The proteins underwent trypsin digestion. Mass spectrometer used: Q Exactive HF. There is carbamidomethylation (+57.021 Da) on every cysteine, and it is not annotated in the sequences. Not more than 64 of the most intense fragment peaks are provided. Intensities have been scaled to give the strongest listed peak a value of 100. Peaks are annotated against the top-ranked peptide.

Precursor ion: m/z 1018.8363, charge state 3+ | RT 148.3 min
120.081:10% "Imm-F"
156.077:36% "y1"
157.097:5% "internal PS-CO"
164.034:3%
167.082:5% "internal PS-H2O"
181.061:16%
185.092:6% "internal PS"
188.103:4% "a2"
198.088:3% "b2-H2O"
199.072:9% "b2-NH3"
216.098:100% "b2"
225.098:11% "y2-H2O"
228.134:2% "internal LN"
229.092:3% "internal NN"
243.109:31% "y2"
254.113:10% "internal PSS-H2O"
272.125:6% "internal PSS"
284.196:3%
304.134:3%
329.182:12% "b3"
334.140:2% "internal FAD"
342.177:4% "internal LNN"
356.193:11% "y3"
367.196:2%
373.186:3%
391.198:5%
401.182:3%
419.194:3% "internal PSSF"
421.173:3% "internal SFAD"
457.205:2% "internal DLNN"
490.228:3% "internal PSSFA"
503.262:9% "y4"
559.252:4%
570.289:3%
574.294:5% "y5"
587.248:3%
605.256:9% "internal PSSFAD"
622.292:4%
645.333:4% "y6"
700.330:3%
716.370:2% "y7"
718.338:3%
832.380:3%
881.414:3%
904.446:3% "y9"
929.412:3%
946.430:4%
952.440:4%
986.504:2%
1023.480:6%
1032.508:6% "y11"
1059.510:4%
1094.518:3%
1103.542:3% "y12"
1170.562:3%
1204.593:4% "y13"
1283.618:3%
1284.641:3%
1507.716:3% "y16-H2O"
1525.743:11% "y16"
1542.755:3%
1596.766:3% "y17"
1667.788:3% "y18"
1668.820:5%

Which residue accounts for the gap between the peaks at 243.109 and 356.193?
Delta = 113.084; match: leucine or isoleucine (L/I) (residue mass 113.084).

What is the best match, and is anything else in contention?
SQLPSSFADLNNIAAPSHTAGASTAAAFLSH, almost certain, 99%

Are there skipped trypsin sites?
Count: 0.